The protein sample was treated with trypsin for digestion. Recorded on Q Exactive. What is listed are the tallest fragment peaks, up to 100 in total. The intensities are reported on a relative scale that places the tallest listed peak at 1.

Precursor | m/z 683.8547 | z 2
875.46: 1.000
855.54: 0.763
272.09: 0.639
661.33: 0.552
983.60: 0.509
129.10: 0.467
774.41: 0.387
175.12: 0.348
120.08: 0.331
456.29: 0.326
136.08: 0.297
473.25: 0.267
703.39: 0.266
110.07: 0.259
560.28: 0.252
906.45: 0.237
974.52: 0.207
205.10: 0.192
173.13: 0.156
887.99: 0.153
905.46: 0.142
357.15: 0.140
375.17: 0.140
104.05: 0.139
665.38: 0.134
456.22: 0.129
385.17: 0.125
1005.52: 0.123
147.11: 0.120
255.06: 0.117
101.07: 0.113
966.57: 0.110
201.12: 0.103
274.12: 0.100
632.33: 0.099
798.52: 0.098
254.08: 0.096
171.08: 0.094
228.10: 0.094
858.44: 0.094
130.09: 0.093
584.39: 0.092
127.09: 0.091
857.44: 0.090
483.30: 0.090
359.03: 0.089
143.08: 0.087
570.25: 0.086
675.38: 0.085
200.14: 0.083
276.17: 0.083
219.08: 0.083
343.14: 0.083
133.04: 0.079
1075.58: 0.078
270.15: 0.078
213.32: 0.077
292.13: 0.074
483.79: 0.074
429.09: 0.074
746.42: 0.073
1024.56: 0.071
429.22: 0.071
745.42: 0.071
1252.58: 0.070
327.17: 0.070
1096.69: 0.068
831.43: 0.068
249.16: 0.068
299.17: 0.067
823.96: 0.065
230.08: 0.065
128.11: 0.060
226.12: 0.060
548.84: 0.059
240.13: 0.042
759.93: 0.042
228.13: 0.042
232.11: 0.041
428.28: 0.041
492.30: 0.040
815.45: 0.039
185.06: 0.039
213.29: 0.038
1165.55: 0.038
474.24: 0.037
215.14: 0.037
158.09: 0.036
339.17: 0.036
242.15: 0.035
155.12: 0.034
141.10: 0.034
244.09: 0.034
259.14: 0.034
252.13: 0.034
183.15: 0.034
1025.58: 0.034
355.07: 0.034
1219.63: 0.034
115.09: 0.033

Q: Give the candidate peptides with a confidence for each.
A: FGSTVTLTSPGSGR, probability 0.99

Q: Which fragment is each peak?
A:
ion	m/z
y(1)	175.12
y(5)	473.25
y(6)	560.28
y(7)	661.33
y(8)	774.41
y(9)	875.46
y(10)	974.52
y(11)	1075.58
y(13)	1219.63
b(2)	205.10
b(3)	292.13
y(1)-NH3	158.09
y(5)-NH3	456.22
y(9)-H2O	857.44
y(9)-NH3	858.44
b(3)-H2O	274.12
b(4)-H2O	375.17
b(5)-H2O	474.24
Imm-F	120.08

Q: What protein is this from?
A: Forty-two-three domain-containing protein 1 (DPMN_132417, A0A9D4FWP6), residues 264 to 277.